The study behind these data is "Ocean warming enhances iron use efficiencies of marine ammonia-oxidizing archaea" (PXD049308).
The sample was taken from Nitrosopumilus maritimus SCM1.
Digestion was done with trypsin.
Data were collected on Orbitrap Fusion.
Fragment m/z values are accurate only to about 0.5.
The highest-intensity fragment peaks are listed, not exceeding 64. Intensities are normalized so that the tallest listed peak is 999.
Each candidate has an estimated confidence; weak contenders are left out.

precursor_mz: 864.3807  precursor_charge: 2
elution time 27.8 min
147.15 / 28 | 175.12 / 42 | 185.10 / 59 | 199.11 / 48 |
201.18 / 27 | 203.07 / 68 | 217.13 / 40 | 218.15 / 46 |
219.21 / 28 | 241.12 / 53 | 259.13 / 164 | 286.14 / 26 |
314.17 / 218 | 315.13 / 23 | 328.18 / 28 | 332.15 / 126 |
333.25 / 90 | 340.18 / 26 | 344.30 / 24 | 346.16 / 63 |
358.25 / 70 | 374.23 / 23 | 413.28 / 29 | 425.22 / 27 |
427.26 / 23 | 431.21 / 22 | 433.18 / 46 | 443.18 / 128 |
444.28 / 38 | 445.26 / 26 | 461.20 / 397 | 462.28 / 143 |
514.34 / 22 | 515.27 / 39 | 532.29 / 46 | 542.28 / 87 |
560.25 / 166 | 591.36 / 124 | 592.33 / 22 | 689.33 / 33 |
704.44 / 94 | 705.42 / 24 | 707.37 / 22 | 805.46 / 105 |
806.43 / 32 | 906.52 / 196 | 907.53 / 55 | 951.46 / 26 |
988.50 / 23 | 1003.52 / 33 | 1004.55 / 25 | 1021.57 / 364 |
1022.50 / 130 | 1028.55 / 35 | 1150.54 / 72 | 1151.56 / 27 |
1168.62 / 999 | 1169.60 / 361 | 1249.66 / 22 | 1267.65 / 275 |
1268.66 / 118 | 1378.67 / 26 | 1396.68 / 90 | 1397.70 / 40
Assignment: DSEEVFDTTLEEDAK, probability 99%
Mods: none
Calculated mass: 1726.7421 Da
From protein: Peptidyl-prolyl cis-trans isomerase (Nmar_1730, A9A2U9)
Position in protein: 19-33
Organism: Nitrosopumilus maritimus
Observed mass: 1726.747 Da
Fragment ions:
y10 1168.62
b4 461.20
y9 1021.57
y10 M+1 1169.60
y11 1267.65
b3-H2O 314.17
y8 906.52
b5 560.25
y4 462.28
y9 M+1 1022.50
b4-H2O 443.18
b3 332.15
y5 591.36
y11 M+1 1268.66
y7 805.46
y6 704.44
y12 1396.68
y3 333.25
b5-H2O 542.28
y10-H2O 1150.54
b2 203.07
b2-H2O 185.10
y8 M+1 907.53
a5 532.29
y2 218.15
a4 433.18
a2 175.12
y12 M+1 1397.70
y9-H2O 1003.52
b6-H2O 689.33
y7 M+1 806.43
y1 147.15
y2-NH3 201.18
y12-H2O 1378.67
y6 M+1 705.42
b6 707.37
y5 M+1 592.33
y11-H2O 1249.66